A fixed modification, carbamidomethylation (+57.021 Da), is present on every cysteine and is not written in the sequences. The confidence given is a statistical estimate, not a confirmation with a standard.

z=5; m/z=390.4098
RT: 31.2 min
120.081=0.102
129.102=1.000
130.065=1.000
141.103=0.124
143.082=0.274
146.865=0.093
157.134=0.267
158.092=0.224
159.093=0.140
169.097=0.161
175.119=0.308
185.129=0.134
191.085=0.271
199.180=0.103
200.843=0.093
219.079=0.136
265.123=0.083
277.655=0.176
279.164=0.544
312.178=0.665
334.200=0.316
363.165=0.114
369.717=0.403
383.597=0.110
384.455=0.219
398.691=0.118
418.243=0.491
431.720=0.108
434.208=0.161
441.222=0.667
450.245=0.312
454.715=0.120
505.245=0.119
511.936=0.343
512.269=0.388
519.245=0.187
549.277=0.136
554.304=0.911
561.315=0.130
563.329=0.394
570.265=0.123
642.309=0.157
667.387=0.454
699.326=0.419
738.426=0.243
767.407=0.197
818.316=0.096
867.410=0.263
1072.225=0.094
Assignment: NATKPSRDWGPALLEHR [very high, 99%]
Modifications: none
Elemental formula: C85H134N28O25
Bond coverage: 8 of 16
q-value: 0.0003
Annotation:
  175.119 y1
  312.178 y2
  441.222 y3
  554.304 y4
  277.655 y4^2
  667.387 y5
  334.200 y5^2
  738.426 y6
  369.717 y6^2
  418.243 y7^2
  279.164 y7^3
  767.407 y13^2
  511.936 y13^3
  158.092 a2
  141.103 internal PA-28
  157.134 internal AL-28
  169.097 internal PA
  185.129 internal AL
  699.326 internal PSRDWG
  159.093 imm W
  512.269 y13^3 iso1

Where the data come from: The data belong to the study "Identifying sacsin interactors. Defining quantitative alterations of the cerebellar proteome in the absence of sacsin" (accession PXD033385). The study covers Homo sapiens and Mus musculus. Conditions of this sample: strain: C57BL/6; material: cerebellum; genotype: Sacs knockout; extract: whole tissue lysate (8 M urea); method: Orbitrap Exploris 480. Protease for the digest: trypsin. The peptide ions were fragmented by HCD.